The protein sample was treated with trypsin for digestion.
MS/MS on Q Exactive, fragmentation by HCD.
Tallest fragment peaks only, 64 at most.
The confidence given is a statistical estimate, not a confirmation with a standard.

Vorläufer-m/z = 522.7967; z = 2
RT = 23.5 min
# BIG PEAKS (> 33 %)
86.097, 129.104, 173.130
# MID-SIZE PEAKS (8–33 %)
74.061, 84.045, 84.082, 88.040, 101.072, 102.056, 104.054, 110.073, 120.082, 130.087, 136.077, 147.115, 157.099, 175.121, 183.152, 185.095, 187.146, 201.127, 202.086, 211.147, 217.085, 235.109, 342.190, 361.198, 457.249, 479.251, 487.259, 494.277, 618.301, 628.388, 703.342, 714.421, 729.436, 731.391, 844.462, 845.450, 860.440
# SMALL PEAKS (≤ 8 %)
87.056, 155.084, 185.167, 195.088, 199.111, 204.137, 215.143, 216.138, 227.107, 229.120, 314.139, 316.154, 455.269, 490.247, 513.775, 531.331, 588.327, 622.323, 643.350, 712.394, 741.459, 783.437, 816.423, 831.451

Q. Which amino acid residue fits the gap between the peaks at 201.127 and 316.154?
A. Subtraction gives 115.027, which matches the residue mass of aspartate (D) (115.027).

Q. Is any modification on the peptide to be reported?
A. No reportable modification.

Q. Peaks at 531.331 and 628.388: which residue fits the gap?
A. Observed difference: 97.057. Matching residue: proline (P). Residue mass: 97.053.

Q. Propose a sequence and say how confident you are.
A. SIDTPGVISR [0.99]

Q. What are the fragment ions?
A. [(74.061, "imm(T)"), (86.097, "imm(L/I)"), (88.040, "imm(D)"), (173.130, "a(2)"), (175.121, "y(1)"), (201.127, "b(2)"), (314.139, "int(DTP)"), (316.154, "b(3)"), (531.331, "y(5)"), (628.388, "y(6)"), (729.436, "y(7)"), (783.437, "b(8)"), (844.462, "y(8)")]

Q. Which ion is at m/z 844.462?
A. m/z 844.462 represents y(8), namely the last 8 residues (DTPGVISR), charge 1+.